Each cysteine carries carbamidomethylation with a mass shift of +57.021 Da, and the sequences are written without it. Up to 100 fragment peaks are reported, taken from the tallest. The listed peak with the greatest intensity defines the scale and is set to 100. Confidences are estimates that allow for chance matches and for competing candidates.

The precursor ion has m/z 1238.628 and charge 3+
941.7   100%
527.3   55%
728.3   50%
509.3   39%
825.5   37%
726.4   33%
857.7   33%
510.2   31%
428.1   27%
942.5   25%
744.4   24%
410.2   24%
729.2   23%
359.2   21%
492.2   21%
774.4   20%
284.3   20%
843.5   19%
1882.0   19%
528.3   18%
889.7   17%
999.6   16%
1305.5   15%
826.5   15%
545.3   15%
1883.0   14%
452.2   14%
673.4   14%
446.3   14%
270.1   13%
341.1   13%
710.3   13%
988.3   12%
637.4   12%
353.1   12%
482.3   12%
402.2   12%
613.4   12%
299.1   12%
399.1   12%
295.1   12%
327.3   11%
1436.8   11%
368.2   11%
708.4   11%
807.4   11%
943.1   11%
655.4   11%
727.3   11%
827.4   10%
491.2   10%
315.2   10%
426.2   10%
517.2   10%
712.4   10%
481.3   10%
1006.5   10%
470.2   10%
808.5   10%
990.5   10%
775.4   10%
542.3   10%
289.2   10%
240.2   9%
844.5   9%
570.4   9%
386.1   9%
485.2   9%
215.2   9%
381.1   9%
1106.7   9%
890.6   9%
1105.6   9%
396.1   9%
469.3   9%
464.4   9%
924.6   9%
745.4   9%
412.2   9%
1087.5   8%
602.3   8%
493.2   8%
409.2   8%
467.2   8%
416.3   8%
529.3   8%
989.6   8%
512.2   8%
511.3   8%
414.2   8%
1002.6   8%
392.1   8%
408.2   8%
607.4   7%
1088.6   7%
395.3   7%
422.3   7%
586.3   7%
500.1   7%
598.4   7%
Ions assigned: 289.2: y(2) +NR | 402.2: y(3) +L | 602.3: y(5) +TV | 774.4: y(7) +AT | 1002.6: y(9) +LD | 570.4: y(10)²⁺ +H | 857.7: y(16)²⁺ | 1882.0: y(18) +PA | 941.7: y(18)²⁺ | 1305.5: y(25)²⁺ | 359.2: b(4) | 446.3: b(5) +S | 545.3: b(6) +V | 673.4: b(7) +Q | 744.4: b(8) +A | 843.5: b(9) +V | 422.3: b(9)²⁺ | 1006.5: b(10) +Y | 1105.6: b(11) +V | 240.2: b(3)-H2O | 341.1: b(4)-H2O | 428.1: b(5)-H2O | 527.3: b(6)-H2O | 655.4: b(7)-H2O | 726.4: b(8)-H2O | 825.5: b(9)-H2O | 989.6: b(10)-NH3 | 1087.5: b(11)-H2O | 528.3: b(6)-H2O 13C | 745.4: b(8) 13C | 775.4: y(7) 13C | 844.5: b(9) 13C | 1883.0: y(18) 13C
Ranked matches:
1. GSITSVQAVYVPADDLTDPAPATSFAHLDATTVLNR: 0.99
Modifications: none
Elemental formula: C163H257N43O56
Backbone bonds with an ion: 16 of 35
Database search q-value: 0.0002
Observed mass: 3712.862 Da
Order taken from the database: G1-T4, P12-D18, P19-A20, P21-A26, L28-D29, A30-T31, T32-V33, N35-R36

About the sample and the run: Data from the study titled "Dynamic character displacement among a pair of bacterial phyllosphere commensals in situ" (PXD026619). The study covers Rhizobium sp. Leaf68 and Sphingomonas sp. Leaf257. The peptides come from proteins digested with trypsin. Mass spectrometer Orbitrap Fusion, fragmentation HCD. Fragment m/z values are accurate only to about 0.5.